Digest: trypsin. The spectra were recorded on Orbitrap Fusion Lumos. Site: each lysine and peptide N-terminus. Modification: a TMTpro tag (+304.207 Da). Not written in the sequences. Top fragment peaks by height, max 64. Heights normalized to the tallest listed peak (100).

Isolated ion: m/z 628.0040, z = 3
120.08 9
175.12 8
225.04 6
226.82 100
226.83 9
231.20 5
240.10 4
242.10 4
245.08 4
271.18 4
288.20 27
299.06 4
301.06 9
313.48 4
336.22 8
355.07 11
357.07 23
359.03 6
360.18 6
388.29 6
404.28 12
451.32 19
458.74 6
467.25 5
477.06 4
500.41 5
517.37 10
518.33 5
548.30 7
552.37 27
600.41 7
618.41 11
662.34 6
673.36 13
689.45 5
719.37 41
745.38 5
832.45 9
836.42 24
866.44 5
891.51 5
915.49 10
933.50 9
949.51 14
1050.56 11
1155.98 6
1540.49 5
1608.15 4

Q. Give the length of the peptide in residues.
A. 14 residues in total.

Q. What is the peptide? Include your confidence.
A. QDNGLTLYGNVDIR (prob. 0.99)

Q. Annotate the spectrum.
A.
175.12	y(1)
288.20	y(2)
673.36	y(6)
836.42	y(7)
949.51	y(8)
1050.56	y(9)
548.30	b(2)
662.34	b(3)
719.37	b(4)
832.45	b(5)
933.50	b(6)
271.18	y(2)-NH3
915.49	b(6)-H2O

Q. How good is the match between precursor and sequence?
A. From the calculated m/z, 628.0045, an error of -0.8 ppm follows.

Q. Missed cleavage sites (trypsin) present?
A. No missed sites.